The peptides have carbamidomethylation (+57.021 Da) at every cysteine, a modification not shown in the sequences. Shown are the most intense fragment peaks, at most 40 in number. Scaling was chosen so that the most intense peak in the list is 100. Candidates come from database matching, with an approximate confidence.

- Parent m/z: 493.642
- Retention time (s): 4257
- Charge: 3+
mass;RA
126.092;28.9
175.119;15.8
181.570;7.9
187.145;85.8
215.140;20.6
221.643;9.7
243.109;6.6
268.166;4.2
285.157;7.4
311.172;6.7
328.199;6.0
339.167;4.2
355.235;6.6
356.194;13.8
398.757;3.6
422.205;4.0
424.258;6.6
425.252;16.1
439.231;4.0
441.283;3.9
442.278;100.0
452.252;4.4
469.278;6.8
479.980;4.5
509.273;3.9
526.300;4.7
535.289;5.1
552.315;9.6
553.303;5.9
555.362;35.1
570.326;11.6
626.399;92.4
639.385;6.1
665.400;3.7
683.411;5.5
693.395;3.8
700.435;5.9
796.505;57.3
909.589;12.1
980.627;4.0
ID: TILGNALK[+42.0106]ALPK[+42.0106]R (prob. 0.90)
Molecular formula: C67H119N19O18; Monoisotopic mass: 1477.8980 Da; Intensity explained: 88%; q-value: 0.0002; Source protein: rRNA biogenesis protein RRP5 (RRP5, Q05022); Observed mass: 1477.904 Da; Residues the ladder does not order: T1-I2, L3-N5, P11-K12
Peak annotations: 126.092: imm(K(ac)-NH3) | 175.119: y1 | 187.145: a2 | 215.140: b2 | 221.643: y3 2+ | 243.109: internal GNA | 268.166: internal PK[+42.0106] | 285.157: internal LGN | 328.199: y2-NH3 | 355.235: internal ALK[+42.0106] | 356.194: internal LGNA | 398.757: y6 2+ | 425.252: y3-NH3 | 442.278: y3 | 469.278: internal NALK[+42.0106] | 552.315: b6-H2O | 553.303: b6-NH3 | 555.362: y4 | 570.326: b6 | 626.399: y5 | 665.400: b7-H2O | 683.411: b7 | 796.505: y6 | 909.589: y7 | 980.627: y8

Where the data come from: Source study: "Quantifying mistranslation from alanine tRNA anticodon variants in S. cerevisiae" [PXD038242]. The sample originates from Saccharomyces cerevisiae. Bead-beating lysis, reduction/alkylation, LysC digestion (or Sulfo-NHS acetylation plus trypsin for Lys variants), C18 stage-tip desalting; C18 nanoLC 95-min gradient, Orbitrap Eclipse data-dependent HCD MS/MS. Conditions of this sample: material: cells; medium: medium lacking leucine and uracil. Protein cleavage by trypsin. Peptides were fragmented with HCD and the spectra were recorded on Orbitrap Eclipse.